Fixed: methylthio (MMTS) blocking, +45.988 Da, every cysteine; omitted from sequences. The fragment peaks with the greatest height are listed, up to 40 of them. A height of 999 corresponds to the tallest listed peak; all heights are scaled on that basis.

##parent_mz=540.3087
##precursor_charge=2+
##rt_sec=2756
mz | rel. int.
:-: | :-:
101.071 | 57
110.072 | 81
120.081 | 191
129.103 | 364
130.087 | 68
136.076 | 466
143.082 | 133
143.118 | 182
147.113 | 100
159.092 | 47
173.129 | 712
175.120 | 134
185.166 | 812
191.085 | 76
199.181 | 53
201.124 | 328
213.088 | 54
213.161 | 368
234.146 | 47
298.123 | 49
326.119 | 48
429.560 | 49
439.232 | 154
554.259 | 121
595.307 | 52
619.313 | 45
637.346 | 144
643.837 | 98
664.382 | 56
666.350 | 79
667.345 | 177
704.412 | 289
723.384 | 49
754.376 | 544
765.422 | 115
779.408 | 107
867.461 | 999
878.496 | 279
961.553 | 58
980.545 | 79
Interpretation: VILSIDTYR - 99%
Modifications: none | Elemental formula: C49H82N12O15 | Mass error: +0.5 ppm | Matched intensity: 62% | Bonds covered: 7 of 8 | Protein's organism: Saccharomyces cerevisiae | Neutral mass: 1078.603 Da | Residues whose order the peaks leave open: T7-Y8
Fragment assignments: 136.08 -> imm Y | 173.13 -> internal LS-CO | 175.12 -> y1 | 185.17 -> a2 | 201.12 -> internal LS | 213.16 -> b2 | 439.23 -> y3 | 554.26 -> y4 | 667.35 -> y5 | 754.38 -> y6 | 867.46 -> y7 | 980.55 -> y8

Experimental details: The sample analysed here came from Saccharomyces cerevisiae. Conditions of this sample: material: mitochondria; method: Orbitrap Exploris 480, DDA positive mode. The sample was digested using trypsin.